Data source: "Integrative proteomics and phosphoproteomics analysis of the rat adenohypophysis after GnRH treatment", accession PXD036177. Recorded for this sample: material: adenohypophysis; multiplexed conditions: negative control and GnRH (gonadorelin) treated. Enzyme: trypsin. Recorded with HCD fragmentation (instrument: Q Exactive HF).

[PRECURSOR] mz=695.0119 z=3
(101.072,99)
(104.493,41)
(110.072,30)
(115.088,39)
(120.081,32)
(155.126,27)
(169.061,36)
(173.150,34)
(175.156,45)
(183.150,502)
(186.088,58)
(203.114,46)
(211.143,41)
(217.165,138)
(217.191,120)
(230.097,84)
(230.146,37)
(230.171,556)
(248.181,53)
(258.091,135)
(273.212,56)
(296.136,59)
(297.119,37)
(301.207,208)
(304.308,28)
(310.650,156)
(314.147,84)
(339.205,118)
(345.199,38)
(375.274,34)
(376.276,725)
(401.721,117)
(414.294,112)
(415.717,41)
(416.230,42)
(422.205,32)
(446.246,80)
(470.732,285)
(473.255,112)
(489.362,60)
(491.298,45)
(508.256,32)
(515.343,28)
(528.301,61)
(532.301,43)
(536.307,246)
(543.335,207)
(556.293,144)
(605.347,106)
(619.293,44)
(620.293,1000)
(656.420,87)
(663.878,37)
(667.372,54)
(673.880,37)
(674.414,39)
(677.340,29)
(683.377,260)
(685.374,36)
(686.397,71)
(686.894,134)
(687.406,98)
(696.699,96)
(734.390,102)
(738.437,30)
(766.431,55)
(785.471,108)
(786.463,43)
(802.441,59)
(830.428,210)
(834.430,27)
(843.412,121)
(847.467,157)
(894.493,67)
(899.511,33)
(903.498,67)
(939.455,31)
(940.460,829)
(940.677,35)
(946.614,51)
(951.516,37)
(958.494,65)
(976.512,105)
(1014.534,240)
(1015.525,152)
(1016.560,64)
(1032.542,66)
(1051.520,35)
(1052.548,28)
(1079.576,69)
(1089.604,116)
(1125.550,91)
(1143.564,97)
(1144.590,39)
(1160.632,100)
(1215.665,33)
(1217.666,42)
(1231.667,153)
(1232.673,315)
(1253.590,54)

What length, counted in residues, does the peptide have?
It has 14 residues.

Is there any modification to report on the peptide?
Yes. Modification list: a TMT 6/10/11-plex tag on the N-terminus, oxidation on M4, carbamidomethylation on C11, carbamidomethylation on C13 and a TMT 6/10/11-plex tag on K14.

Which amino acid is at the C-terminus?
That is lysine (K).

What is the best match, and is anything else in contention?
1) (+229.16)-DAGM(+15.99)PIQGQPC(+57.02)FC(+57.02)K(+229.16) [0.99]

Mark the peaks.
101.072 -> Imm-Q; 120.081 -> Imm-F; 230.171 -> whole tag; 314.147 -> internal QGQ; 339.205 -> internal PIQ; 345.199 -> b1; 376.276 -> y1; 416.230 -> b2; 422.205 -> y4++; 470.732 -> y5++; 473.255 -> b3; 536.307 -> y2; 556.293 -> b4-CH4SO; 620.293 -> b4; 683.377 -> y3; 766.431 -> b6-CH4SO; 830.428 -> b6; 843.412 -> y4; 894.493 -> b7-CH4SO; 940.460 -> y5; 951.516 -> b8-CH4SO; 958.494 -> b7; 1015.525 -> b8; 1079.576 -> b9-CH4SO; 1125.550 -> y7; 1143.564 -> b9; 1253.590 -> y8
Probably mixed in: (+229.16)-ALELENDK(+229.16) (2+, m/z 695.41): 414.294 -> b2; 543.335 -> b3; 605.347 -> y3; 656.420 -> b4; 734.390 -> y4; 847.467 -> y5; 976.512 -> y6; 1014.534 -> b7; 1089.604 -> y7